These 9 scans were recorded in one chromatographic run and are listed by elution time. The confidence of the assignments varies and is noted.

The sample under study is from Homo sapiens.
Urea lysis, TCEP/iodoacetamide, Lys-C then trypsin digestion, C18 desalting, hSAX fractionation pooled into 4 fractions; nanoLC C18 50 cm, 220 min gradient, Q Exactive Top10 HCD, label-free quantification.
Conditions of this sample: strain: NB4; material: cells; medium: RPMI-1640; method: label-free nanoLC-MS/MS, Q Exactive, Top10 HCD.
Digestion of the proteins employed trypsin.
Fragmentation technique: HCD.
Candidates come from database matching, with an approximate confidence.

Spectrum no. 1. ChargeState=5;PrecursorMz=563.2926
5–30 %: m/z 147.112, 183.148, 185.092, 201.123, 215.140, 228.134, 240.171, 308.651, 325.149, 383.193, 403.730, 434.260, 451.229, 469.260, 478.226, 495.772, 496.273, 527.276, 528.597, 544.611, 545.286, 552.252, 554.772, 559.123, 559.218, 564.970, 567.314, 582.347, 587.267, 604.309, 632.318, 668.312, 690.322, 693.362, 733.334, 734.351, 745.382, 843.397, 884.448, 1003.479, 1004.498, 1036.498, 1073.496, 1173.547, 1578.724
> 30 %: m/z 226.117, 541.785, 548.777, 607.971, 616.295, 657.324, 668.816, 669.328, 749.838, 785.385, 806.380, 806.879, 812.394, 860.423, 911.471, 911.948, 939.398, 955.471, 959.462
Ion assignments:
147.112: y1+ +K
434.260: y4+ +ISS
1173.547: y10+
587.267: y10++
749.838: y13++ +STH
806.380: y14++ +L
607.971: y16+++ +PL
1003.479: y18++ +PS
669.328: y18+++
228.134: b2+ +LN
403.730: b7++
495.772: b9++ +PS
496.273: b9++ isotope
806.879: y14++ isotope
Assignment: LNKPQPQPSPLLSTHHTQEEDISSK via the M+1 peak - 0.90
Precursor neutral mass: 2811.427 Da (M+1 peak)

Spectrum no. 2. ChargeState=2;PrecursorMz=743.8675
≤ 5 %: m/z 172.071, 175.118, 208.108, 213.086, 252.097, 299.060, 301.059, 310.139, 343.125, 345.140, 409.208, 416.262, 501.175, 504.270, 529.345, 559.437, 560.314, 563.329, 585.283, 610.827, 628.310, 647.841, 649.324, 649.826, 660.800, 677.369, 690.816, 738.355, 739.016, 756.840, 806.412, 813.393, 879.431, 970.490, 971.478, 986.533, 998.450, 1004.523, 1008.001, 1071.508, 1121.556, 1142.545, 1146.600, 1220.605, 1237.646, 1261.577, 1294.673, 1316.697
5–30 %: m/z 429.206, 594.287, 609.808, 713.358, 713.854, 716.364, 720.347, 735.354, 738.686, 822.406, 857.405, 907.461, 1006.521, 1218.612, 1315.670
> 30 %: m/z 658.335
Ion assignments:
563.329: y4+
677.369: y5+ +N
806.412: y6+ +E
907.461: y7+ +T
1006.521: y8+ +V
1121.556: y9+ +D
1218.612: y10+ +P
609.808: y10++
1315.670: y11+ +P
658.335: y11++
172.071: b1+ +[Carbamyl]-Q
649.324: y11-H2O++
649.826: y11-NH3++
252.097: b2-NH3+
735.354: precursor-NH3++
213.086: internal-PD
310.139: internal-PPD
345.140: internal-TEN
409.208: internal-PPDV
Assignment: [Carbamyl]-QPPDVTENPYRK - 0.99
Precursor error: -0.5 ppm
Precursor neutral mass: 1485.720 Da

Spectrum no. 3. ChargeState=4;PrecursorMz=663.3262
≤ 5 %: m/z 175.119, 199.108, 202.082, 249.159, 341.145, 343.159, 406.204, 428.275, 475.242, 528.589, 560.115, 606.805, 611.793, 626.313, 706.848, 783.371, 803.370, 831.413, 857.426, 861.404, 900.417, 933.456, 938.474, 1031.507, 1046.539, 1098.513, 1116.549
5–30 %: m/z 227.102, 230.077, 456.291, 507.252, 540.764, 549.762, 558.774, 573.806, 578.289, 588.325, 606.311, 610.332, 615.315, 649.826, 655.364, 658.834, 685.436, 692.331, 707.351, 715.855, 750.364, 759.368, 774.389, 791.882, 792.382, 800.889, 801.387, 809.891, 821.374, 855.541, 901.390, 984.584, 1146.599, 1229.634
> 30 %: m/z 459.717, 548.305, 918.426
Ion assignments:
175.119: y1+ +R
406.204: y4+ +SSG
507.252: y5+ +T
578.289: y6+ +A
692.331: y7+ +N
821.374: y8+ +E
918.426: y9+ +P
459.717: y9++
1031.507: y10+ +I
475.242: b4+
588.325: b5+ +I
774.389: b7+ +GE
831.413: b8+ +G
1116.549: b11+ +PST
558.774: b11++
1229.634: b12+ +I
615.315: b12++
658.834: b13++ +S
715.855: b14++ +N
759.368: b15++ +S
809.891: b16++ +T
803.370: y8-H2O+
900.417: y9-H2O+
606.311: b12-H2O++
649.826: b13-H2O++
706.848: b14-H2O++
750.364: b15-H2O++
800.889: b16-H2O++
801.387: b16-NH3++
857.426: b17-H2O++
199.108: internal-PE-CO
202.082: internal-SN
227.102: internal-PE
341.145: internal-PEN
343.159: internal-GPST
707.351: b14-H2O++ isotope
Assignment: THVHIGEGPSTISNSTIPENATSSGR via the M+1 peak - 0.90
Precursor neutral mass: 2649.276 Da (M+1 peak)

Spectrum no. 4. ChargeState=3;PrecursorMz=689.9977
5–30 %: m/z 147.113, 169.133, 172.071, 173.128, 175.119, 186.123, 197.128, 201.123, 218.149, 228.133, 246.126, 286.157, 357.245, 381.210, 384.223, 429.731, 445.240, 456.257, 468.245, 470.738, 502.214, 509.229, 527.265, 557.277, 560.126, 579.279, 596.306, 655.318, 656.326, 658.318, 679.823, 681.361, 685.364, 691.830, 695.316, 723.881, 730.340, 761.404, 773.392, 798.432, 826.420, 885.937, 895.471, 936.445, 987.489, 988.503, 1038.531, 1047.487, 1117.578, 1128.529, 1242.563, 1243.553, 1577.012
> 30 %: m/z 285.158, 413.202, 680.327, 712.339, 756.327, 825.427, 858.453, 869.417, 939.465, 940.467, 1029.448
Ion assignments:
147.113: y1+ +K
218.149: y2+ +A
381.210: y3+ +Y
468.245: y4+ +S
596.306: y5+ +Q
756.327: y6+ +C[Carbamidomethyl]
869.417: y7+ +L
1029.448: y8+ +C[Carbamidomethyl]
1128.529: y9+ +V
1242.563: y10+ +N
527.265: b4+
655.318: b5+ +Q
712.339: b6+ +G
825.427: b7+ +I
939.465: b8+ +N
1038.531: b9+ +V
656.326: b11++ +C[Carbamidomethyl]L
201.123: y2-NH3+
579.279: y5-NH3+
695.316: b6-NH3+
285.158: internal-GIN
384.223: internal-GINV
940.467: b8+ isotope
Assignment: HFIEQGINVC[Carbamidomethyl]LC[Carbamidomethyl]QSYAK via the M+1 peak - 0.90
Precursor neutral mass: 2066.971 Da (M+1 peak)

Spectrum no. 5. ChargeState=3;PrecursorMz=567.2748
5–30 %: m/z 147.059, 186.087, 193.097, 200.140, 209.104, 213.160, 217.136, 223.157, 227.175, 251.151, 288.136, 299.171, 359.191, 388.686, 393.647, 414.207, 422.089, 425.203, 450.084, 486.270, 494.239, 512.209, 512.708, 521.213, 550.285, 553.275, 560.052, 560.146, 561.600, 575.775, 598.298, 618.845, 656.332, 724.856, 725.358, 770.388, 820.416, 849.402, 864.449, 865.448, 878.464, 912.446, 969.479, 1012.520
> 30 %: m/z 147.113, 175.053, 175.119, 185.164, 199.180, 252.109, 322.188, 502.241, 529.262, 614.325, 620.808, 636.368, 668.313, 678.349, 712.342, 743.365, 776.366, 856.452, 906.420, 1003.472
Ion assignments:
175.119: y1+ +R
322.188: y2+ +F
598.298: y4+ +EF
712.342: y5+ +N
849.402: y6+ +H
425.203: y6++
906.420: y7+ +G
1003.472: y8+ +P
502.241: y8++
575.775: y9++ +F
668.313: y11++ +GQ
724.856: y12++ +L
529.262: y13+++ +H
252.109: b2+ +[Carbamyl]-AH
561.600: precursor-NH3+++
299.171: internal-LGQ
725.358: y12++ isotope
Assignment: [Carbamyl]-AHLGQFPGHNEFFR - 0.99
Precursor error: +0.6 ppm
Precursor neutral mass: 1698.803 Da

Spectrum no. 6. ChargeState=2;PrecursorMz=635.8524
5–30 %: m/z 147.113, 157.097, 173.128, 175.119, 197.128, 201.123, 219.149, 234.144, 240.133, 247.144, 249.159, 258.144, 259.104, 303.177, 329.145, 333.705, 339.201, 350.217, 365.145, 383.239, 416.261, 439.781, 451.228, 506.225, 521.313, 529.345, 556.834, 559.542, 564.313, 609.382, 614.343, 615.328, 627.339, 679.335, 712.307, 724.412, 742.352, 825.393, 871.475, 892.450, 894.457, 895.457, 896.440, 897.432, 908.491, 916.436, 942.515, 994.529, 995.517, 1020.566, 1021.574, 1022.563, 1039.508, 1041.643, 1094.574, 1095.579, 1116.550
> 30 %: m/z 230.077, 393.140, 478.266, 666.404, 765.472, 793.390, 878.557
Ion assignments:
175.119: y1+ +R
303.177: y2+ +Q
416.261: y3+ +I
529.345: y4+ +L
666.404: y5+ +H
333.705: y5++
765.472: y6+ +V
383.239: y6++
878.557: y7+ +L
439.781: y7++
521.313: y8++ +Y
556.834: y9++ +A
230.077: b2+ +[Carbamyl]-DA
393.140: b3+ +Y
506.225: b4+ +L
742.352: b6+ +VH
365.145: a3+
627.339: precursor-NH3++
350.217: internal-LVH
Assignment: [Carbamyl]-DAYLVHLIQR - 0.90
Precursor error: +5.7 ppm
Precursor neutral mass: 1269.690 Da

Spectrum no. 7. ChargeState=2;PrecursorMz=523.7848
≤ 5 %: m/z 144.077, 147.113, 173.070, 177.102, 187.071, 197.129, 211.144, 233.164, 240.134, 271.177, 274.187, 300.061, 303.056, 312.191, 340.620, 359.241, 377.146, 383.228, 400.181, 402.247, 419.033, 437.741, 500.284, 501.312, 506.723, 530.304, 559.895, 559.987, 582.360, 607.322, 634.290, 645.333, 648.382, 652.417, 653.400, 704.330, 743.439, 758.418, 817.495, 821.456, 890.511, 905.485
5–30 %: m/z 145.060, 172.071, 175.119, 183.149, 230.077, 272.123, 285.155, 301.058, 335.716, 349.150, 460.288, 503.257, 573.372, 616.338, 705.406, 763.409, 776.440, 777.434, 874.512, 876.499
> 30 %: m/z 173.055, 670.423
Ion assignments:
175.119: y1+ +R
359.241: y3+ +AI
460.288: y4+ +T
573.372: y5+ +I
670.423: y6+ +P
335.716: y6++
817.495: y7+ +F
874.512: y8+ +G
173.055: b1+ +[Carbamyl]-E
230.077: b2+ +G
377.146: b3+ +F
271.177: y2-NH3+
652.417: y6-H2O+
653.400: y6-NH3+
145.060: a1+
349.150: a3+
183.149: internal-PI-CO
211.144: internal-PI
312.191: internal-PIT
383.228: internal-PITA
Assignment: [Carbamyl]-EGFPITAIR - 0.70; or [Carbamyl]-EGFPITALR - 0.30
These differ only by I and L, which have the same mass.
Precursor neutral mass: 1045.555 Da

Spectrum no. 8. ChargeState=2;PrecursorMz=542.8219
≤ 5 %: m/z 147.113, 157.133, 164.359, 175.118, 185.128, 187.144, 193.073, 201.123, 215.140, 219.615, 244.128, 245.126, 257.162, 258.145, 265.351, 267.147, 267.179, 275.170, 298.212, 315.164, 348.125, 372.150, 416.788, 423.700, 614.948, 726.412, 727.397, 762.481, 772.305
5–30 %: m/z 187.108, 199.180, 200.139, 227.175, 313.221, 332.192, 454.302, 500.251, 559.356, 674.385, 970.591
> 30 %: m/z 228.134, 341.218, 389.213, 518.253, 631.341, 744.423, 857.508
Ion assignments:
147.113: y1+ +K
275.170: y2+ +Q
332.192: y3+ +G
389.213: y4+ +G
518.253: y5+ +E
631.341: y6+ +L
744.423: y7+ +I
857.508: y8+ +L
970.591: y9+ +L
228.134: b2+ +[Carbamyl]-AL
341.218: b3+ +L
454.302: b4+ +I
257.162: y2-H2O+
258.145: y2-NH3+
315.164: y3-NH3+
500.251: y5-H2O+
726.412: y7-H2O+
727.397: y7-NH3+
200.139: a2+
313.221: a3+
199.180: internal-LL-CO
227.175: internal-LL
372.150: internal-EGGQ
Assignment: [Carbamyl]-ALLILEGGQK - 0.99
Precursor error: +0.4 ppm
Precursor neutral mass: 1083.629 Da

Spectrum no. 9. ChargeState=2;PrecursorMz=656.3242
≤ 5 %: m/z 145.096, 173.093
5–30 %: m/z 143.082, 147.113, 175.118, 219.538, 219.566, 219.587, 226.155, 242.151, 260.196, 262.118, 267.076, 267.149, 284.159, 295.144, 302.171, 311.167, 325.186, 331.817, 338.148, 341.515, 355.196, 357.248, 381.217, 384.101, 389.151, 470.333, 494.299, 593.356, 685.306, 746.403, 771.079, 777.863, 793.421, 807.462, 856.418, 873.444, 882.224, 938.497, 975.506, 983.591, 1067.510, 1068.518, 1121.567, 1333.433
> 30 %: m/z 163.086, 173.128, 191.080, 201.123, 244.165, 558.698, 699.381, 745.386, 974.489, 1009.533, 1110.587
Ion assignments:
147.113: y1+ +K
244.165: y2+ +P
357.248: y3+ +L
470.333: y4+ +I
745.386: y6+ +C[Carbamidomethyl]D
873.444: y7+ +Q
974.489: y8+ +T
1121.567: y9+ +F
191.080: b1+ +[Carbamyl]-F
338.148: b2+ +F
226.155: y2-H2O+
856.418: y7-NH3+
163.086: a1+
Assignment: [Carbamyl]-FFTQC[Carbamidomethyl]DILPK - 0.99
Precursor error: +0.7 ppm
Precursor neutral mass: 1310.634 Da